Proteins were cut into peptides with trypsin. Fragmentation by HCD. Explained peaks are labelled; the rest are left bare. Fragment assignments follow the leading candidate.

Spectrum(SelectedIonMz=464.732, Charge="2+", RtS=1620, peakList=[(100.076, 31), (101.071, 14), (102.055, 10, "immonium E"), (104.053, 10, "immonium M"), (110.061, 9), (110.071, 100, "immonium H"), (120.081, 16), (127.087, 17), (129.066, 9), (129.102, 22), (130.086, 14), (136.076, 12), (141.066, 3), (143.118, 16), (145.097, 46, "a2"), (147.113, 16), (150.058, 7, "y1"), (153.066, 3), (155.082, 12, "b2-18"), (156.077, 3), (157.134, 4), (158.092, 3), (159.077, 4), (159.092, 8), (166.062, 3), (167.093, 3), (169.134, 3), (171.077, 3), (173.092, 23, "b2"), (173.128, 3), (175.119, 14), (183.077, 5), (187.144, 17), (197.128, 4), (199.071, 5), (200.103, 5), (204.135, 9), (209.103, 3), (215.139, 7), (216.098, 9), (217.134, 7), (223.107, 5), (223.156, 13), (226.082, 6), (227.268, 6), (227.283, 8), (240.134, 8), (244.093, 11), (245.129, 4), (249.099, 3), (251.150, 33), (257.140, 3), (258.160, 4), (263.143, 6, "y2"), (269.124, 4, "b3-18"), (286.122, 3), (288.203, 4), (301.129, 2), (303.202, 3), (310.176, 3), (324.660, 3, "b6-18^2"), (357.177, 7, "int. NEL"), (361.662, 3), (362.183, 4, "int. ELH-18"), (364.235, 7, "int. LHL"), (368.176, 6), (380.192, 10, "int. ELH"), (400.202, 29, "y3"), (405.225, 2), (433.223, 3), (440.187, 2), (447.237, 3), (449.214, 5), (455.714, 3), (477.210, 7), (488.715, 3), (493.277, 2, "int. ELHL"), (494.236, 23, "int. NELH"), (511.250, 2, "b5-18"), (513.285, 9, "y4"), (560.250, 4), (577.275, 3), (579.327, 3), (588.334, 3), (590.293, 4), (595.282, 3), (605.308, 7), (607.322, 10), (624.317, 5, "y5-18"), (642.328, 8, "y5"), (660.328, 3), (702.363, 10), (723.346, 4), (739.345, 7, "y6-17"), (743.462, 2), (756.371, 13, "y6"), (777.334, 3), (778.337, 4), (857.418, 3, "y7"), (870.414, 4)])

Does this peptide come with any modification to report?
No, none to report.

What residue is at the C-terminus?
M, that is, methionine.

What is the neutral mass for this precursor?
927.449 Da, obtained as 2 × (m/z − 1.00728).

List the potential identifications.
{"ATNELHLM": 0.99}

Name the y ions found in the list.
y1, y2, y3, y4, y5, y6 and y7.

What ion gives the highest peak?
m/z 110.071 is due to immonium H, that is, the immonium ion of histidine.